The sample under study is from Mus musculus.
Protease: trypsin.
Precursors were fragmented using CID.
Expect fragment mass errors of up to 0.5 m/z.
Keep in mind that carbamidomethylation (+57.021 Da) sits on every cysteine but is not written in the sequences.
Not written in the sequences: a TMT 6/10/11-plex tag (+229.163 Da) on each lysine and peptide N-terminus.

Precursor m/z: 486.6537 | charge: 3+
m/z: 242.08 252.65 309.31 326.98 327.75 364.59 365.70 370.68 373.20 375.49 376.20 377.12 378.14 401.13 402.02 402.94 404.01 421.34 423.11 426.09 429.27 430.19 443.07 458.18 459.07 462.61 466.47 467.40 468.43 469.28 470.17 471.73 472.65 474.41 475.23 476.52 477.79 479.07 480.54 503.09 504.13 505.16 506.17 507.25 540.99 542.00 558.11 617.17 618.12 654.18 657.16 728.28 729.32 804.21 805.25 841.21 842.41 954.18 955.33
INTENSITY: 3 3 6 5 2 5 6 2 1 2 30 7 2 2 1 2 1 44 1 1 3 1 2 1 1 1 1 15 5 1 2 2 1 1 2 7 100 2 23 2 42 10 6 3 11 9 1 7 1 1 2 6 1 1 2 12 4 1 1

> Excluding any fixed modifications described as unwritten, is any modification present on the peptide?
No, none to report.

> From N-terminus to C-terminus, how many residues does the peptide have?
A total of 9 residues.

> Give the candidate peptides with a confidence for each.
TNIVALLQK (secure, 99%)

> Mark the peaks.
376.20 y1, 504.13 y2, 252.65 y2^2, 617.17 y3, 365.70 y4^2, 401.13 y5^2, 728.28 b5, 364.59 b5^2, 841.21 b6, 421.34 b6^2, 477.79 b7^2, 480.54 p-H2O^3, 377.12 y1 isotope, 505.16 y2 isotope, 618.12 y3 isotope, 729.32 b5 isotope, 842.41 b6 isotope

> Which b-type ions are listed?
b5, b6 and b7.

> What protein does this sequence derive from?
ATPase MORC2A (Morc2a, Q69ZX6), residues 997 to 1005.